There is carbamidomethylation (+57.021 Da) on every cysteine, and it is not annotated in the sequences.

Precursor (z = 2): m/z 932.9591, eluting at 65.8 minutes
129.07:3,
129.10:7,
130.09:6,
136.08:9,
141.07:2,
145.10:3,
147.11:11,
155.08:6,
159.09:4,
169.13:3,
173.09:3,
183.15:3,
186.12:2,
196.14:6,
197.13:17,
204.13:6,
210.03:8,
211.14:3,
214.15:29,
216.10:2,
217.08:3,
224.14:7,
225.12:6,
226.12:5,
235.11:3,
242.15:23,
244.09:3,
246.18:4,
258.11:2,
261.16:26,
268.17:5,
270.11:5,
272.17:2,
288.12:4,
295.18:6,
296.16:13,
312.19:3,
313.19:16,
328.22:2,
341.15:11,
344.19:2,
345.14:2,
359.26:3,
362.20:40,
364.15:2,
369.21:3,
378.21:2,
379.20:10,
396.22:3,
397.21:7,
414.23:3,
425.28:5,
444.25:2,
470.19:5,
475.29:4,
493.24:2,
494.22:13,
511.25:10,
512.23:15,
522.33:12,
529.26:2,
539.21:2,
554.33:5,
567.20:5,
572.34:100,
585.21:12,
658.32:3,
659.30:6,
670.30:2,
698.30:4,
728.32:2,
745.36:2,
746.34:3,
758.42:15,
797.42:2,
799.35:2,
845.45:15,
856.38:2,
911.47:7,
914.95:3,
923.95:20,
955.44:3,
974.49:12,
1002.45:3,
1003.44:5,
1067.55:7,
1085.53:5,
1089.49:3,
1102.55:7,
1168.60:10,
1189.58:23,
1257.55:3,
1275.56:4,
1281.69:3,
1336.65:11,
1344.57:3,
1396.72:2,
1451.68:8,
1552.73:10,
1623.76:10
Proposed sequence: QLATDFSQESWPITGGK
Estimated probability: 0.99
Modified residues: none; Chemical formula: C83H125N21O28; Monoisotopic mass: 1863.9003 Da; Precursor mass error: +1.8 ppm; Intensity explained: 73%; Bond coverage: 15 of 16; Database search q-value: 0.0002; Protein: Lethal giant larvae (PLOB_00004736, A0ABN8NB81); Organism: Porites lobata; Measured neutral mass: 1863.904 Da; Stretches of unproven order: Q1-L2
What each peak is: 147.11 [y(1)], 204.13 [y(2)], 261.16 [y(3)], 362.20 [y(4)], 475.29 [y(5)], 572.34 [y(6)], 758.42 [y(7)], 845.45 [y(8)], 974.49 [y(9)], 1102.55 [y(10)], 1189.58 [y(11)], 1336.65 [y(12)], 1451.68 [y(13)], 1552.73 [y(14)], 1623.76 [y(15)], 242.15 [b(2)], 313.19 [b(3)], 414.23 [b(4)], 529.26 [b(5)], 129.10 [y(1)-H2O], 130.09 [y(1)-NH3], 186.12 [y(2)-H2O], 344.19 [y(4)-H2O], 554.33 [y(6)-H2O], 1085.53 [y(10)-NH3], 224.14 [b(2)-H2O], 225.12 [b(2)-NH3], 295.18 [b(3)-H2O], 296.16 [b(3)-NH3], 396.22 [b(4)-H2O], 397.21 [b(4)-NH3], 511.25 [b(5)-H2O], 512.23 [b(5)-NH3], 658.32 [b(6)-H2O], 659.30 [b(6)-NH3], 746.34 [b(7)-NH3], 1002.45 [b(9)-H2O], 1003.44 [b(9)-NH3], 1089.49 [b(10)-H2O], 1275.56 [b(11)-H2O], 214.15 [a(2)], 923.95 [precursor-H2O²⁺], 145.10 [AT-CO internal], 155.08 [AT-H2O internal], 173.09 [AT internal], 183.15 [PI-CO internal], 211.14 [PI internal], 216.10 [SQ internal], 217.08 [TD internal], 235.11 [FS internal], 258.11 [QE internal], 270.11 [ATD-H2O internal], 288.12 [ATD internal], 312.19 [PIT internal], 345.14 [SQE internal], 364.15 [TDF internal], 369.21 [PITG internal], 159.09 [imm(W)]

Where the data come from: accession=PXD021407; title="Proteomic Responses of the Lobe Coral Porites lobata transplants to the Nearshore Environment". The specimen is from Porites lobata. Experimental condition: material: coral fragment; extract: host S9 post-mitochondrial protein fraction, tryptic digest. The proteins had been digested by trypsin. Fragment spectra were generated by HCD and measured on Q Exactive.